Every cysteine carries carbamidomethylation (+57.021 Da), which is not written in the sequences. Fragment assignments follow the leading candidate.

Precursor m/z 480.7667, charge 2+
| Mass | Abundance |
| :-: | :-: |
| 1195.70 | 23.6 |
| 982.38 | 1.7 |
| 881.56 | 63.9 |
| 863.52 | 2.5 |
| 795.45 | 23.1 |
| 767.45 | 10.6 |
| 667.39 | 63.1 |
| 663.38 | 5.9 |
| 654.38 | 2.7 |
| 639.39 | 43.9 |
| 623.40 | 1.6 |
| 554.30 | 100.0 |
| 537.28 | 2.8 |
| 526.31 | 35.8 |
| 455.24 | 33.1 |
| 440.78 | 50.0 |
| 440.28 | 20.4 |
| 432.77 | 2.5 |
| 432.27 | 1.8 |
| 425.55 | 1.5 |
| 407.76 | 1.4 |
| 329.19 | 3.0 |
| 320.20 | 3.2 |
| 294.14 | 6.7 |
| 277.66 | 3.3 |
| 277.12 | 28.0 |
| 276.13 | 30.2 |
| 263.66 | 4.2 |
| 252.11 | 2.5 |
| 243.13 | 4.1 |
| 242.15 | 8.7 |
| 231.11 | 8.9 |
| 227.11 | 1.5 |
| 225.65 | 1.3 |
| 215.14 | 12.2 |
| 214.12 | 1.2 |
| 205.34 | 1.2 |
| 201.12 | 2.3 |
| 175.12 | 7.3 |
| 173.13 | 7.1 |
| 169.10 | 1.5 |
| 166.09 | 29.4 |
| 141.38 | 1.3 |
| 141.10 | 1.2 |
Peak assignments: y1 166.09 | y2 294.14 | b4 455.24 | b5 554.30 | b5(2+) 277.66 | b6 667.39 | b7 795.45 | y2-H2O 276.13 | y2-NH3 277.12 | b5-NH3 537.28 | a5 526.31 | a6 639.39 | a7 767.45 | internal IQ 242.15
Proposed sequence: (+26.02)-SRGQVIQF
Certainty: 0.50
Neutral mass: 959.519 Da

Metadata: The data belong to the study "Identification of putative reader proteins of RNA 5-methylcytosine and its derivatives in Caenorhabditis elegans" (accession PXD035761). Taxon: Caenorhabditis elegans. Proteolytic enzyme: trypsin. Instrument = Q Exactive. Peaks come from MaxQuant's processed lists, in which most multiply charged fragments are given as 1+.